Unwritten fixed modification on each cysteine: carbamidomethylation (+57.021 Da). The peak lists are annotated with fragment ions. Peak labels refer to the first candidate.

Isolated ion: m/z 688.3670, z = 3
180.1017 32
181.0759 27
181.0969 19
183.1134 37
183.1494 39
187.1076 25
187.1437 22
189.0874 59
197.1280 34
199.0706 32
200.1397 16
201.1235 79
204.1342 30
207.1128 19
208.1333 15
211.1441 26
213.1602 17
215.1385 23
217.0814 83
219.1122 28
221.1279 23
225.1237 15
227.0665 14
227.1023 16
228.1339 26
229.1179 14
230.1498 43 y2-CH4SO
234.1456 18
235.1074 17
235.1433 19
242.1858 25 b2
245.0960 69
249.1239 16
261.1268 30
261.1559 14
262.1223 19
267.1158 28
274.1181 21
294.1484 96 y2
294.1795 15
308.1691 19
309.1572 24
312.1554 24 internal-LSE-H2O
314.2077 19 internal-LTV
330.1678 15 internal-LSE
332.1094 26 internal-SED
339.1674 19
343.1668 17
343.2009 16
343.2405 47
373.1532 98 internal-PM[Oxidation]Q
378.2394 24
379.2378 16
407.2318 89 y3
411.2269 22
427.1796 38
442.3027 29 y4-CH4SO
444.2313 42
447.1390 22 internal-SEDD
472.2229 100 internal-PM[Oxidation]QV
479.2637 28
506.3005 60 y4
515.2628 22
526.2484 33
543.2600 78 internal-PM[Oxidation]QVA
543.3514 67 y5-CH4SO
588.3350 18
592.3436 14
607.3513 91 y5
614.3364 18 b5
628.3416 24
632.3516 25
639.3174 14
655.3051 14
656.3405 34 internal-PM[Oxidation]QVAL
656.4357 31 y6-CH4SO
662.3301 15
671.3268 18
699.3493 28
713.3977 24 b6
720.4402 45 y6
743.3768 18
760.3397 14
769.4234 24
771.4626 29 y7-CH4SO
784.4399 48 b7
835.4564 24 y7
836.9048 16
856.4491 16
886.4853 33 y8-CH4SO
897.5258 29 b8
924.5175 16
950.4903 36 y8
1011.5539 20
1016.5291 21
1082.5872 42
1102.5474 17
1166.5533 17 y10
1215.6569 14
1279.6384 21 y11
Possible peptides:
- LKPM[Oxidation]QVALSEDDLTVLM[Oxidation]K, high, 99%
PTMs: oxidation on M4 and oxidation on M17
Calculated mass: 2062.0690 Da
Intensity explained: 42%
Backbone bonds with an ion: 12 of 17
Protein's organism: Homo sapiens
Precursor neutral mass: 2062.079 Da
Order not shown by the fragments: L1-K2, P3-Q5, S9-E10, M17-K18

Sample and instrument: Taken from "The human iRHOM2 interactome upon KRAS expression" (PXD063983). In terms of species, the sample is from Homo sapiens. Conditions of this sample: material: cells (anti-HA immunoprecipitate); genotype: empty vector; treatment: KRAS G12V expression; medium: DMEM high glucose with 10% FBS; extract: anti-HA pull-down, on-bead tryptic digest. Digested with trypsin. Instrument: Q Exactive, HCD.